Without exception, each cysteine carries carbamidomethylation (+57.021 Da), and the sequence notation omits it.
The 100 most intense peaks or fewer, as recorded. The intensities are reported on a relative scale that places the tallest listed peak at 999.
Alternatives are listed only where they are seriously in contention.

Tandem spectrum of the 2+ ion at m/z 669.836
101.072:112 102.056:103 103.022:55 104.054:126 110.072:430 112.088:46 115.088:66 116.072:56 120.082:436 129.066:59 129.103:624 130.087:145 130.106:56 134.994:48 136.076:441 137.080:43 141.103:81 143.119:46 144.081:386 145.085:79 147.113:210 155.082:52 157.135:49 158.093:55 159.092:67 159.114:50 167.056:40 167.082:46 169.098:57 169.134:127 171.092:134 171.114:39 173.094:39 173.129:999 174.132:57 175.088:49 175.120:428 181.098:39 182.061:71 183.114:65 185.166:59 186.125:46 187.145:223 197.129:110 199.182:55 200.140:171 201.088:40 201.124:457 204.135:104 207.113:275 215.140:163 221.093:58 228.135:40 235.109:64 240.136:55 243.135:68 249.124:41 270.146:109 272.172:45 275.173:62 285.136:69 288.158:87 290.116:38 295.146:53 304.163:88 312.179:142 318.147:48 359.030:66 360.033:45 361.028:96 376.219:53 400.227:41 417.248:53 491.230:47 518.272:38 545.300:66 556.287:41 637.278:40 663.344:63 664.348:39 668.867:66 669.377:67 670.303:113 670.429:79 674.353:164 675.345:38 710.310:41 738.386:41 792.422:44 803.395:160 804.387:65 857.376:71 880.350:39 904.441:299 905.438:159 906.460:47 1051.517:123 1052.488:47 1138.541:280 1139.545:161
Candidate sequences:
1. SLSFTEEQIER - secure, 99%
PTMs: none | Elemental formula: C57H91N15O22 | Matched intensity: 38% | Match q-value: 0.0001 | Protein: Molybdopterin-synthase adenylyltransferase (moeB, Q1PV71) | Stretches of unproven order: S1-L2, E7-Q8
Annotated peaks: Imm-Q 101.07, Imm-E 102.06, Imm-R-NH3 112.09, Imm-F 120.08, y1-NH3 158.09, a2 173.13, a2 isotope 174.13, y1 175.12, b2-H2O 183.11, b2 201.12, b3-H2O 270.15, b3 288.16, y2 304.16, y3 417.25, y5 674.35, y6 803.40, y7 904.44, y7 isotope 905.44, y8 1051.52, y9 1138.54, y9 isotope 1139.55

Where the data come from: Species in the dataset: Candidatus Kuenenia stuttgartensis and Candidatus Brocadia sapporoensis. The sample: material: enrichment culture biomass. Proteins were proteolysed with trypsin. Peptides were fragmented with HCD and the spectra were recorded on Q Exactive.